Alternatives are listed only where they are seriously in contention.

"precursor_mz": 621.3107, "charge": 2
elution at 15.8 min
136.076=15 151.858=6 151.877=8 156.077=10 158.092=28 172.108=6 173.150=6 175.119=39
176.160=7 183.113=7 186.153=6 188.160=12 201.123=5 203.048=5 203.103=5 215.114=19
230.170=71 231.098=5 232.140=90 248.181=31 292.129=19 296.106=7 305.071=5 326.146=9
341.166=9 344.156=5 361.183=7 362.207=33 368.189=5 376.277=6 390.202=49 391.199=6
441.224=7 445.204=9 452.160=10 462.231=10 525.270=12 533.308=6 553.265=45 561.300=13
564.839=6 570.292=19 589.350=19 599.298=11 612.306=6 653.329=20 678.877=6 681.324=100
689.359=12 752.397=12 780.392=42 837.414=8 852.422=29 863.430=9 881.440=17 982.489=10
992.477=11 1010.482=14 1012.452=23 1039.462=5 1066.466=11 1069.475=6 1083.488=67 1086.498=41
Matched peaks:
- 175.119: y1 +R
- 232.140: y2 +G
- 361.183: y3 +E
- 462.231: y4 +T
- 561.300: y5 +V
- 689.359: y6 +Q
- 852.422: y7 +Y
- 390.202: b1 +(+229.16)-C(+57.02)
- 553.265: b2 +Y
- 681.324: b3 +Q
- 780.392: b4 +V
- 881.440: b5 +T
- 1010.482: b6 +E
- 158.092: y1-NH3
- 215.114: y2-NH3
- 344.156: y3-NH3
- 445.204: y4-NH3
- 863.430: b5-H2O
- 992.477: b6-H2O
- 362.207: a1
- 525.270: a2
- 653.329: a3
- 752.397: a4
- 982.489: a6
- 612.306: prec-H2O²⁺
- 183.113: int VT-H2O
- 201.123: int VT
- 203.103: int TE-CO
- 231.098: int TE
- 292.129: int YQ
- 391.199: int YQV
- 136.076: imm Y
- 230.170: intact tag
Suggested sequence: (+229.16)-C(+57.02)YQVTEGR (99%)
Matched intensity: 67%
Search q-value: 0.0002
Measured neutral mass: 1240.607 Da
Stretches of unproven order: none

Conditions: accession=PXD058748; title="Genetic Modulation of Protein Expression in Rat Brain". Taxonomy: Rattus norvegicus. Digestion: trypsin. Spectra from Orbitrap Fusion, fragmentation method HCD.